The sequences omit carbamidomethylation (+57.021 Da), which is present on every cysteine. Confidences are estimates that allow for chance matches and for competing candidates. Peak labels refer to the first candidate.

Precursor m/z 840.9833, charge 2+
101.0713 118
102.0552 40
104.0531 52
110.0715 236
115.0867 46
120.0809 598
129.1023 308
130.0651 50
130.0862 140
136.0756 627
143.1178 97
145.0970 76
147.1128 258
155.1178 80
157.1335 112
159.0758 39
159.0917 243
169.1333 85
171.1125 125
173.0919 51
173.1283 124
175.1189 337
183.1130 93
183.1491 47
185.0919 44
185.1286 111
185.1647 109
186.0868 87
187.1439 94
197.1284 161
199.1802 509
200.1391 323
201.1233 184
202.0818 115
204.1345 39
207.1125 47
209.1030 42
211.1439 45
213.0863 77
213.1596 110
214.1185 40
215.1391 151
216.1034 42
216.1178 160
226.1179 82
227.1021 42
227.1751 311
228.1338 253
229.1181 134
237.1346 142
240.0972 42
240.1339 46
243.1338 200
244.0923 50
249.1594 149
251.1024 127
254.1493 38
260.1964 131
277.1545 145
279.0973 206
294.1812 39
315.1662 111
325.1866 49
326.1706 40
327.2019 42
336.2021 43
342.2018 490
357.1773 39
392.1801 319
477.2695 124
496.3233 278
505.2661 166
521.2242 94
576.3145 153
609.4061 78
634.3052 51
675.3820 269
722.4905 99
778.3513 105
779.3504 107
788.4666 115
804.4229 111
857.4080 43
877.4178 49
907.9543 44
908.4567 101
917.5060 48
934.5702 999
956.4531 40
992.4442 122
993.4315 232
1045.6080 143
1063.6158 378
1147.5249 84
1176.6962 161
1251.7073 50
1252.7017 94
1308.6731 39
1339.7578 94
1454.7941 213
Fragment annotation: E immonium 102.0552, H immonium 110.0715, y1-H2O 129.1023, y1-NH3 130.0862, Y immonium 136.0756, y1 147.1128, a2 199.1802, b2 227.1751, y2 260.1964, int PDL 326.1706, b3 342.2018, int LDY 392.1801, a4 477.2695, y4 496.3233, b4 505.2661, int DYLE 521.2242, int PDLIH 576.3145, y5 609.4061, int PDLIHV 675.3820, y6 722.4905, y8 934.5702, y9-H2O 1045.6080, y9 1063.6158, y10 1176.6962, y11 1339.7578, y12 1454.7941
Rank 1: LLDYLEPDLIHVLK
How sure: secure
Not ruled out: none in contention
Modified residues: none
Formula: C80H129N17O22
Precursor error: +1.3 ppm
Intensity explained: 46%
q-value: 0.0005
Measured neutral mass: 1679.952 Da

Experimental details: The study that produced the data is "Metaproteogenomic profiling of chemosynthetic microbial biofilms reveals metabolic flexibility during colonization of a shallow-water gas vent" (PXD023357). Sample conditions: organism: microbial mat metagenome (Epsilon- and Gammaproteobacteria); material: filamentous microbial biofilm; setting: shallow-water marine gas vent, about 3 m depth; extract: total protein, Laemmli buffer and urea, in-gel trypsin digest; method: label-free nanoLC-MS/MS, C18, Q Exactive HF, data-dependent acquisition. The digestion used trypsin.